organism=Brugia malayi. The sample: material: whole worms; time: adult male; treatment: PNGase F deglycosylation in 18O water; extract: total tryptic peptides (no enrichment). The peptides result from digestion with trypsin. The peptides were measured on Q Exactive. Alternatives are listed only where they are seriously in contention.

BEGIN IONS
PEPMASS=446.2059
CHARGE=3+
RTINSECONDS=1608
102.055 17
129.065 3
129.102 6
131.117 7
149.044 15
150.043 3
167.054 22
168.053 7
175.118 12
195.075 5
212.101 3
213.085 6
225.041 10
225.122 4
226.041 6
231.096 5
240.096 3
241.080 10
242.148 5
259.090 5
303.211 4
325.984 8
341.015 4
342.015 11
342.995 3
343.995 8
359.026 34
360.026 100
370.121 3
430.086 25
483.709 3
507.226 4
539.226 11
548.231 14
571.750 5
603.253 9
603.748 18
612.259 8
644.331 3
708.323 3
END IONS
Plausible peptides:
  IQEEEEEM[Oxidation]KR - 99%
Modifications: oxidation on M8
Theoretical neutral mass: 1335.5976 Da
Precursor mass error: -1.3 ppm
Intensity explained: 26%
Cleavages seen: 6 of 9
Neutral mass: 1335.596 Da
Order not fixed by the main ion series: E6-M8
Fragment assignments: y1 = 175.118 | y2 = 303.211 | y5 = 708.323 | y7(2+) = 483.709 | y8(2+) = 548.231 | y9(2+) = 612.259 | b2 = 242.148 | y5-CH4SO = 644.331 | y8-H2O(2+) = 539.226 | y9-H2O(2+) = 603.253 | y9-NH3(2+) = 603.748 | b2-NH3 = 225.122 | imm(E) = 102.055